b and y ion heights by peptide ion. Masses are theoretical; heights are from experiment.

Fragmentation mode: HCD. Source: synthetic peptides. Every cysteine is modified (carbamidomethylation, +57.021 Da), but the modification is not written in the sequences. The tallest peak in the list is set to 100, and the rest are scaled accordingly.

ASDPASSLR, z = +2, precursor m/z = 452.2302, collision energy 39
159.076;9 [b2]
175.119;22 [y1]
274.103;2 [b3]
288.203;4 [y2]
315.682;24 [y6 2+]
371.156;1 [b4]
375.235;9 [y3]
462.267;47 [y4]
533.304;67 [y5]
630.357;100 [y6]
745.384;5 [y7]
832.416;2 [y8]

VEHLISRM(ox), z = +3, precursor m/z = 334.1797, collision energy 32
166.053;14 [y1]
183.592;2 [b3 2+]
229.118;3 [b2]
322.154;6 [y2]
366.177;77 [b3]
386.710;24 [y6 2+]
409.186;100 [y3]
418.243;4 [b7 2+]
451.232;4 [y7 2+]
479.261;7 [b4]
522.270;95 [y4]
635.354;80 [y5]

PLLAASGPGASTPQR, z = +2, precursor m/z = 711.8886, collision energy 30
175.119;10 [y1]
211.144;100 [b2]
324.228;49 [b3]
395.265;47 [b4]
400.230;16 [y3]
466.302;19 [b5]
553.334;15 [b6]
588.310;20 [y5]
813.421;60 [y8]
870.443;70 [y9]
957.475;99 [y10]
1028.512;78 [y11]
1099.549;66 [y12]
1212.633;53 [y13]

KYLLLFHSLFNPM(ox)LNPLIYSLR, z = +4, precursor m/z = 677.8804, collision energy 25
175.119;2 [y1]
375.235;6 [y3]
431.263;40 [y7 2+]
458.276;3 [b7 2+]
459.596;4 [b11 3+]
488.285;7 [y8 2+]
491.947;8 [b12 3+]
501.792;2 [b8 2+]
538.298;29 [y4]
540.958;21 [b13 3+]
558.334;2 [b9 2+]
578.653;5 [b14 3+]
616.667;15 [b15 3+]
631.868;8 [b10 2+]
644.345;3 [y16 3+]
649.018;6 [b16 3+]
651.382;41 [y5]
666.871;12 [y11 2+]
688.890;100 [b11 2+]
737.416;8 [b12 2+]
764.466;8 [y6]
810.934;53 [b13 2+]
861.519;90 [y7]
867.476;14 [b14 2+]
924.497;37 [b15 2+]
975.562;16 [y8]
1029.566;4 [b17 2+]
1088.646;6 [y9]
1376.772;4 [b11]

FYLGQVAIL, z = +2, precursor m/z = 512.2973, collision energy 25
132.102;68 [y1]
245.186;53 [y2]
708.372;40 [b6]
779.409;100 [b7]
892.493;40 [b8]